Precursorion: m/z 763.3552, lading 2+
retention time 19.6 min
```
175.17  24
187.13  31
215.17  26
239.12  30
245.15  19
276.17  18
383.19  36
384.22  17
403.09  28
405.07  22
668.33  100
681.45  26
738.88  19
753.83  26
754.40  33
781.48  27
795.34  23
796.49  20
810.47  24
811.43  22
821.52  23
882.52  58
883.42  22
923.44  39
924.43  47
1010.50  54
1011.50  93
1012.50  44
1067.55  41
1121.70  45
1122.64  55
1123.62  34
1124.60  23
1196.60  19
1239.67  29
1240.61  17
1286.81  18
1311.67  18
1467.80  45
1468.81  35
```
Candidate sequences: {"LTDEGQTIGSSMMR": "99%"}
Chemical formula: C60H104N18O24S2
Theoretical neutral mass: 1524.6912 Da
Precursor error: +3.0 ppm
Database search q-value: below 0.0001
Protein match: Iron (Metal) dependent repressor, DtxR family (Nmar_0113, A9A152)
Residues: 74-87
Protein's organism: Nitrosopumilus maritimus
Annotation:
175.17 → y1
668.33 → y6
781.48 → y7
882.52 → y8
1010.50 → y9
1067.55 → y10
1196.60 → y11
1311.67 → y12
215.17 → b2
187.13 → a2
754.40 → p-H2O 2+
883.42 → y8 isotope

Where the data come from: Material from Nitrosopumilus maritimus SCM1 was analysed. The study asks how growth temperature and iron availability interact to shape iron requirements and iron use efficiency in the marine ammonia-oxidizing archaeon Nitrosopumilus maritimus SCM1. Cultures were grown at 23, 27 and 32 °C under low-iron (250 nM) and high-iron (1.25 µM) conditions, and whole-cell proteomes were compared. Recorded for this sample: strain: SCM1; material: whole cells; medium: trace metal clean medium with 1 mM ammonia. Digestion of the proteins employed trypsin. MS/MS acquired on Orbitrap Fusion. Fragment masses are of low resolution, good to about 0.5 m/z.